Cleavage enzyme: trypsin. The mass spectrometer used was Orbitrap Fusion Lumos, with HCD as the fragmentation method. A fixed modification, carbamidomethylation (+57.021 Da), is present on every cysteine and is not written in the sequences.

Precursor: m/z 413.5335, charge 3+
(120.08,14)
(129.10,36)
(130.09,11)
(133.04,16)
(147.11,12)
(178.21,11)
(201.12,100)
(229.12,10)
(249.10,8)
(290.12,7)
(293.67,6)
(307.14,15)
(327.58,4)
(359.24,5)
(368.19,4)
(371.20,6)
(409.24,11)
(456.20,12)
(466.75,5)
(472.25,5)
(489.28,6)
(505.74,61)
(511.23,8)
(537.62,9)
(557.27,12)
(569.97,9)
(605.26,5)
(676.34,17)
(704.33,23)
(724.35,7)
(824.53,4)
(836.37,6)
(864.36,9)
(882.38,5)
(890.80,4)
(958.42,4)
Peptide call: DLVRDEGFCK, 99%
Mods: only the fixed ones
Chemical formula: C52H83N15O18S
Explained intensity: 63%
Cleavages seen: 5 of 9
Neutral mass: 1237.579 Da
Ion assignments: 120.08 (immonium F) | 129.10 (y1-H2O) | 130.09 (y1-NH3) | 133.04 (immonium C(cam)) | 147.11 (y1) | 201.12 (a2) | 229.12 (b2) | 290.12 (y2-NH3) | 307.14 (y2) | 371.20 (int VRD) | 456.20 (y7^2) | 505.74 (y8^2) | 511.23 (y4)